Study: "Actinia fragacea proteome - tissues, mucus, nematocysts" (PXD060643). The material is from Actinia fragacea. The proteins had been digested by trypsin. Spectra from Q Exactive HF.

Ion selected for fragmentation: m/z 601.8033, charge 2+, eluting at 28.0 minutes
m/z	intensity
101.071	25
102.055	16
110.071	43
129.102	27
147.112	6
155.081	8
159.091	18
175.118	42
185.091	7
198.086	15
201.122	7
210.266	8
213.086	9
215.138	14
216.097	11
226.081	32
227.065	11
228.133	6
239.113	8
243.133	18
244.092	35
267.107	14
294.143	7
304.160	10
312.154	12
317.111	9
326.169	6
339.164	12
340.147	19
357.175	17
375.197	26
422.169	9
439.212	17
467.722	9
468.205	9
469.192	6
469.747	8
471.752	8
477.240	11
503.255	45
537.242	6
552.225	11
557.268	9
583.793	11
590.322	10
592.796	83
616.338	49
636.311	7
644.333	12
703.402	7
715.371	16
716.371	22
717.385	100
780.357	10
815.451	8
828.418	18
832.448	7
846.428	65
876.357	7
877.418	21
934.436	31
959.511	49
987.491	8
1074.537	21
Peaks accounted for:
175.118	y1
304.160	y2
375.197	y3
503.255	y4
616.338	y5
717.385	y6
846.428	y7
959.511	y8
1074.537	y9
244.092	b2
357.175	b3
226.081	b2-18
227.065	b2-17
339.164	b3-18
340.147	b3-17
468.205	b4-18
469.192	b4-17
101.071	a1
216.097	a2
592.796	precursor-18^2
215.138	int TL
243.133	int LE
102.055	Imm-E
Likeliest peptide: QDLETLQAER - 99%
Chemical formula: C49H83N15O20; Mass error: -1.5 ppm; Bond coverage: 9 of 9; Cleavage: one end was not made by the enzyme